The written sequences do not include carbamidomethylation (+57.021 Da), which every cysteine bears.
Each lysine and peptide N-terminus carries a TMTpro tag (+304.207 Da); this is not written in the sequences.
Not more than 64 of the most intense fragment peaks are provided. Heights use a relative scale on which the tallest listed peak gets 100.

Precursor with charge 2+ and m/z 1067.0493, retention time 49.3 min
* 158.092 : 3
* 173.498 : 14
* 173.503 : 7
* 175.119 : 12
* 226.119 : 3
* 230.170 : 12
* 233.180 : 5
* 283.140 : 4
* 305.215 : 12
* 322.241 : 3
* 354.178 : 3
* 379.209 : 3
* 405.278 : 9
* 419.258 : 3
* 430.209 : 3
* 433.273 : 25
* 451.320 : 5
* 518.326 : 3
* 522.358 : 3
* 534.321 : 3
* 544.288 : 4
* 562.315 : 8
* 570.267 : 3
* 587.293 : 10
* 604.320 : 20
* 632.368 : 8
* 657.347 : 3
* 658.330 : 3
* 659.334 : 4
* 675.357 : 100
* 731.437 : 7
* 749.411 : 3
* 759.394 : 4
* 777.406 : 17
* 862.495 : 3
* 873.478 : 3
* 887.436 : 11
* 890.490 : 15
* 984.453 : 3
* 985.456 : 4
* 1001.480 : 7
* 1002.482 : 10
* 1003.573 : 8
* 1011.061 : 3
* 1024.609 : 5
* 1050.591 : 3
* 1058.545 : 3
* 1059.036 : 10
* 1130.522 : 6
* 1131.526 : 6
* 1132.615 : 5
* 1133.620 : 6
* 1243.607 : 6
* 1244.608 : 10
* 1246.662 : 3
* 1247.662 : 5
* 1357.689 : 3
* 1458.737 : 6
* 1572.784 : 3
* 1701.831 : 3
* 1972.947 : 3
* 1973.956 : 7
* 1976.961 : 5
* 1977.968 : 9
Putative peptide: QENTIIENPDAPQGFR
Chance of being right: 99%
Mods: only the fixed ones
Monoisotopic mass: 2132.0823 Da
Precursor mass error: +0.8 ppm
Source protein: ARFGEF family member 3 (Arfgef3, A0A8I5ZMK5)
Residues: 178-193
Protein's organism: Rattus norvegicus
Observed mass: 2132.084 Da
Residues the ladder does not order: N3-T4, P9-D10, P12-Q13, G14-F15
Explained peaks:
* 158.092 : 3 = y1-NH3+
* 173.498 : 14 = none
* 173.503 : 7 = none
* 175.119 : 12 = y1+
* 226.119 : 3 = internal PQ
* 230.170 : 12 = none
* 233.180 : 5 = none
* 283.140 : 4 = internal PQG
* 305.215 : 12 = cleaved tag
* 322.241 : 3 = none
* 354.178 : 3 = internal APQG
* 379.209 : 3 = y3+
* 405.278 : 9 = a1+
* 419.258 : 3 = none
* 430.209 : 3 = internal PQGF
* 433.273 : 25 = b1+
* 451.320 : 5 = none
* 518.326 : 3 = none
* 522.358 : 3 = none
* 534.321 : 3 = a2+
* 544.288 : 4 = none
* 562.315 : 8 = b2+
* 570.267 : 3 = none
* 587.293 : 10 = y5-NH3+
* 604.320 : 20 = y5+
* 632.368 : 8 = none
* 657.347 : 3 = none
* 658.330 : 3 = y6-NH3+
* 659.334 : 4 = b3-NH3+
* 675.357 : 100 = y6+
* 731.437 : 7 = none
* 749.411 : 3 = a4+
* 759.394 : 4 = b4-H2O+
* 777.406 : 17 = b4+
* 862.495 : 3 = a5+
* 873.478 : 3 = none
* 887.436 : 11 = y8+
* 890.490 : 15 = b5+
* 984.453 : 3 = y9-NH3+
* 985.456 : 4 = none
* 1001.480 : 7 = y9+
* 1002.482 : 10 = none
* 1003.573 : 8 = b6+
* 1011.061 : 3 = none
* 1024.609 : 5 = none
* 1050.591 : 3 = none
* 1058.545 : 3 = none
* 1059.036 : 10 = none
* 1130.522 : 6 = y10+
* 1131.526 : 6 = y10+ isotope
* 1132.615 : 5 = b7+
* 1133.620 : 6 = b7+ isotope
* 1243.607 : 6 = y11+
* 1244.608 : 10 = none
* 1246.662 : 3 = b8+
* 1247.662 : 5 = none
* 1357.689 : 3 = none
* 1458.737 : 6 = b10+
* 1572.784 : 3 = none
* 1701.831 : 3 = none
* 1972.947 : 3 = none
* 1973.956 : 7 = none
* 1976.961 : 5 = none
* 1977.968 : 9 = none

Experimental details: Sample: Rattus norvegicus. Conditions of this sample: material: whole brain. The sample was digested using trypsin. Mass spectrometer: Orbitrap Fusion. Fragmentation method: HCD.